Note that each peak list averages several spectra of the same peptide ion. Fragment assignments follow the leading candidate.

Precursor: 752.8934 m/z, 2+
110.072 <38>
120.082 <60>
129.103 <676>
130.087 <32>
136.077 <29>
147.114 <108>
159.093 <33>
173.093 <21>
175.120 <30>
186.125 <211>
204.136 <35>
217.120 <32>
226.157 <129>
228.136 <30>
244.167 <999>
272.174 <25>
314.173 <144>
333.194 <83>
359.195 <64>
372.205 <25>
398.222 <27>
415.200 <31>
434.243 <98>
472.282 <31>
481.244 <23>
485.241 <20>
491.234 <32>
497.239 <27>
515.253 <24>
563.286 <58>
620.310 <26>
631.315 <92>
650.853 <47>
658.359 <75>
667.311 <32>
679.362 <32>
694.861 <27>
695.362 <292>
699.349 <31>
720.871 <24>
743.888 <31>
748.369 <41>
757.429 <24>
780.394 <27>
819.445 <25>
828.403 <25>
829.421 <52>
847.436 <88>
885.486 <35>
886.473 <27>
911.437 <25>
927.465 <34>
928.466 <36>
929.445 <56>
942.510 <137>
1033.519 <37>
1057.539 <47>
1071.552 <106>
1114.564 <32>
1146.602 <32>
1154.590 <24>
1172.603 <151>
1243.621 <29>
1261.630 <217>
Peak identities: 147.114: y1 +K, 244.167: y2 +P, 359.195: y3 +D, 472.282: y4 +L, 658.359: y5 +W, 757.429: y6 +V, 885.486: y8 +GA, 942.510: y9 +G, 1071.552: y10 +E, 1172.603: y11 +T, 650.853: y12++ +K, 679.362: y13++ +G, 333.194: b3 +FGK, 434.243: b4 +T, 563.286: b5 +E, 620.310: b6 +G, 748.369: b8 +GA, 847.436: b9 +V, 1033.519: b10 +W, 1146.602: b11 +L, 1261.630: b12 +D, 631.315: b12++, 129.103: y1-H2O, 130.087: y1-NH3, 226.157: y2-H2O, 1154.590: y11-H2O, 829.421: b9-H2O, 1243.621: b12-H2O, 819.445: a9, 743.888: precursor-H2O++, 186.125: int(GK), 228.136: int(GAV), 415.200: int(WLD), 120.082: immonium F, 159.093: immonium W
Candidate: FGKTEGGAVWLDPK, probability 0.99
Modified residues: none; Explained intensity: 76%; Cleavages seen: 12 of 13; Protein's organism: Escherichia coli

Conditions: The origin of the sample is Escherichia coli. Tandem mass spectra were obtained by HCD.